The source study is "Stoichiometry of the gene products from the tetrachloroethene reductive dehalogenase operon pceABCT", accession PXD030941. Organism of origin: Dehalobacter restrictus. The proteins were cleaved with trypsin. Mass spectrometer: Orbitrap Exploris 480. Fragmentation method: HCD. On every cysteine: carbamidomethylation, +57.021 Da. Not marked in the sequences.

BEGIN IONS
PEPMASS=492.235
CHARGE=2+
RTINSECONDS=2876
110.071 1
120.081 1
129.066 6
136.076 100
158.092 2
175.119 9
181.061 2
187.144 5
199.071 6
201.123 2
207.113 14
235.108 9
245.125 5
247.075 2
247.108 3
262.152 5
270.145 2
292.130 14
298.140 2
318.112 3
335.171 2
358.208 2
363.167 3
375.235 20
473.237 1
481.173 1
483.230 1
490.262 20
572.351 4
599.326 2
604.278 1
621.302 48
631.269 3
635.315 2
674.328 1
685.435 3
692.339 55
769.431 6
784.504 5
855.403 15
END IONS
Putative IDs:
* GAYAMDISR [very strong, 99%]
Elemental formula: C41H66N12O14S | Matched intensity: 88% | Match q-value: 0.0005 | Protein's organism: Dehalobacter restrictus | Observed mass: 982.455 Da
Fragment assignments: 129.066 (b_2), 136.076 (immonium Y), 158.092 (y_1-NH3), 175.119 (y_1), 201.123 (internal IS), 207.113 (internal AY-CO), 235.108 (internal AY), 245.125 (y_2-NH3), 247.075 (internal MD), 262.152 (y_2), 292.130 (b_3), 318.112 (internal AMD), 335.171 (a_4), 358.208 (y_3-NH3), 363.167 (b_4), 375.235 (y_3), 473.237 (y_4-NH3), 481.173 (internal YAMD), 483.230 (p-H2O^2), 490.262 (y_4), 604.278 (y_5-NH3), 621.302 (y_5), 674.328 (y_6-H2O), 692.339 (y_6), 855.403 (y_7)